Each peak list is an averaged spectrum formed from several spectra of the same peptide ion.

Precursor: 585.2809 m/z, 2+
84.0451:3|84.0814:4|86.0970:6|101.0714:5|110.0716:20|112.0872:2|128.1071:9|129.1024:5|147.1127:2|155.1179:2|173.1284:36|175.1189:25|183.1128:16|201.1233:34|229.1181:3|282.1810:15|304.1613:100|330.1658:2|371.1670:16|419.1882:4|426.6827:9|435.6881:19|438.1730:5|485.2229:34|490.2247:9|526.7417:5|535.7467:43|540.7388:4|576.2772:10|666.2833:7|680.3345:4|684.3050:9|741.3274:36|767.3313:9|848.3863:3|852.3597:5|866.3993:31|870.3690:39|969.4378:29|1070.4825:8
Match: VTVEGH(+57.02)ADER (almost certain, 99%)
Molecular formula: C47H76N16O19; Theoretical neutral mass: 1168.5473 Da; Intensity explained: 92%; Protein match: Peptidoglycan-associated lipoprotein (pal, P0A912); Species: Escherichia coli; Order not fixed by the main ion series: none
Identified fragments: y1 +R at 175.12, y2 +E at 304.16, y3 +D at 419.19, y4 +A at 490.22, y5 +H(+57.02) at 684.31, y6 +G at 741.33, y6^2+ at 371.17, y7 +E at 870.37, y7^2+ at 435.69, y8 +V at 969.44, y8^2+ at 485.22, y9 +T at 1070.48, y9^2+ at 535.75, b2 +VT at 201.12, b6 at 680.33, b8 +AD at 866.40, y7-H2O at 852.36, y7-H2O^2+ at 426.68, y9-H2O^2+ at 526.74, b2-H2O at 183.11, b3-H2O at 282.18, b8-H2O at 848.39, a2 at 173.13, precursor-H2O^2+ at 576.28, int(VE) at 229.12, int(TVE) at 330.17, int(GH(+57.02)AD) at 438.17, imm. E-H2O at 84.05, imm. H at 110.07, imm. R-NH3 at 112.09

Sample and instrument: This sample is of Escherichia coli origin. Precursors were fragmented using HCD.